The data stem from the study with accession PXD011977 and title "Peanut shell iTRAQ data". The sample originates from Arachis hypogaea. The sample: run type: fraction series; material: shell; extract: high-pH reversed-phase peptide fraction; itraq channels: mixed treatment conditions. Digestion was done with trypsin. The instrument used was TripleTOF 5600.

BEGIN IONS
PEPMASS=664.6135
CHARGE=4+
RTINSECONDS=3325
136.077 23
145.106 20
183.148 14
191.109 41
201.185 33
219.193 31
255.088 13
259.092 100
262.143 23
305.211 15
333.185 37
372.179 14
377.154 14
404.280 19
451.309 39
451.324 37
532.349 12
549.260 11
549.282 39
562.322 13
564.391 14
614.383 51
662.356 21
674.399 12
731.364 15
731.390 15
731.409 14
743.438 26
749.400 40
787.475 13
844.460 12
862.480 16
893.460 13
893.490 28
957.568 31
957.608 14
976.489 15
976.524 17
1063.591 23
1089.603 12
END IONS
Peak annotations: 451.324: y1 +K[+304.2054], 614.383: y2 +Y, 549.282: b2 +[+304.2054]-ED, 662.356: b3 +I, 749.400: b4 +S, 862.480: b5 +I, 976.524: b6 +N, 1089.603: b7 +L, 731.390: b4-H2O, 844.460: b5-H2O, 372.179: LEE internal, 136.077: immonium Y, 305.211: tag ion
First choice: [+304.2054]-EDISINLGPLEELSNLYK[+304.2054] - 90%
Modifications: an iTRAQ 8-plex tag on the N-terminus and an iTRAQ 8-plex tag on K18 | Elemental formula: C105[13C]14H195N27[15N]2O38 | Explained intensity: 33% | Neutral mass: 2654.425 Da | Order not fixed by the main ion series: E1-D2, G8-L16